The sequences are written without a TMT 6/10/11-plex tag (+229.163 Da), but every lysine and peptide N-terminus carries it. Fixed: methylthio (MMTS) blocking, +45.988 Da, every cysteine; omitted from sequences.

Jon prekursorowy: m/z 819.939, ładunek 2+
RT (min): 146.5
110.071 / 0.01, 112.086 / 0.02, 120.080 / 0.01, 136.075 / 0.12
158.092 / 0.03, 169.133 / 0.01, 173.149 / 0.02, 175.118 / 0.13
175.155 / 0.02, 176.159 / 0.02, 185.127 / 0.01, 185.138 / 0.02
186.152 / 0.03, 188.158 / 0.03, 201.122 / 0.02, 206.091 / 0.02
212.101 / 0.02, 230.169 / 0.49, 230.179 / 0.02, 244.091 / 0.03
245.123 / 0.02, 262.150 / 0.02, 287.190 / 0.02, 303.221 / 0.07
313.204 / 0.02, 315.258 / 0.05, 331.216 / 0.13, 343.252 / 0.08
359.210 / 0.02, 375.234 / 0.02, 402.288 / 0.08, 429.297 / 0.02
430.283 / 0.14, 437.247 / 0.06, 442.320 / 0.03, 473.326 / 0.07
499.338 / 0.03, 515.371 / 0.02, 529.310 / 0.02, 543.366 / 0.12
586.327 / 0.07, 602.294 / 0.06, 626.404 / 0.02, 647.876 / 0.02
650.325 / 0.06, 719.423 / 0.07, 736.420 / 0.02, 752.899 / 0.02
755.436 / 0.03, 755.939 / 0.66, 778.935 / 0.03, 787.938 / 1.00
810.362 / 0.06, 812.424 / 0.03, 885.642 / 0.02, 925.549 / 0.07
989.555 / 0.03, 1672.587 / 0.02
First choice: TVLM(ox)LADQM(ox)ISR
P(correct): 99%
Chemical formula: C66[13C]4H124N17[15N]O22S2 | Calculated monoisotopic mass: 1637.8684 Da | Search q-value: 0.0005 | Residues whose order the peaks leave open: M4-D7, Q8-M9
Assigned peaks:
110.071 / 0.01 ?, 112.086 / 0.02 Imm-R-NH3, 120.080 / 0.01 ?, 136.075 / 0.12 ?
158.092 / 0.03 y1-NH3, 169.133 / 0.01 ?, 173.149 / 0.02 ?, 175.118 / 0.13 y1
175.155 / 0.02 ?, 176.159 / 0.02 ?, 185.127 / 0.01 ?, 185.138 / 0.02 ?
186.152 / 0.03 ?, 188.158 / 0.03 ?, 201.122 / 0.02 ?, 206.091 / 0.02 ?
212.101 / 0.02 ?, 230.169 / 0.49 intact tag, 230.179 / 0.02 ?, 244.091 / 0.03 ?
245.123 / 0.02 y2-NH3, 262.150 / 0.02 y2, 287.190 / 0.02 ?, 303.221 / 0.07 a1
313.204 / 0.02 ?, 315.258 / 0.05 ?, 331.216 / 0.13 b1, 343.252 / 0.08 ?
359.210 / 0.02 ?, 375.234 / 0.02 y3, 402.288 / 0.08 a2, 429.297 / 0.02 ?
430.283 / 0.14 b2, 437.247 / 0.06 ?, 442.320 / 0.03 ?, 473.326 / 0.07 ?
499.338 / 0.03 ?, 515.371 / 0.02 a3, 529.310 / 0.02 ?, 543.366 / 0.12 b3
586.327 / 0.07 y5-CH4SO, 602.294 / 0.06 ?, 626.404 / 0.02 b4-CH4SO, 647.876 / 0.02 ?
650.325 / 0.06 y5, 719.423 / 0.07 ?, 736.420 / 0.02 ?, 752.899 / 0.02 ?
755.436 / 0.03 ?, 755.939 / 0.66 ?, 778.935 / 0.03 ?, 787.938 / 1.00 precursor-CH4SO++
810.362 / 0.06 ?, 812.424 / 0.03 ?, 885.642 / 0.02 ?, 925.549 / 0.07 b7-CH4SO
989.555 / 0.03 b7, 1672.587 / 0.02 ?

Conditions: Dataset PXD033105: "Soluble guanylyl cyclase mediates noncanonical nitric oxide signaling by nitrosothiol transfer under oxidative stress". The study covers Mus musculus and Rattus norvegicus. Proteolytic enzyme: trypsin. The instrument was Q Exactive HF.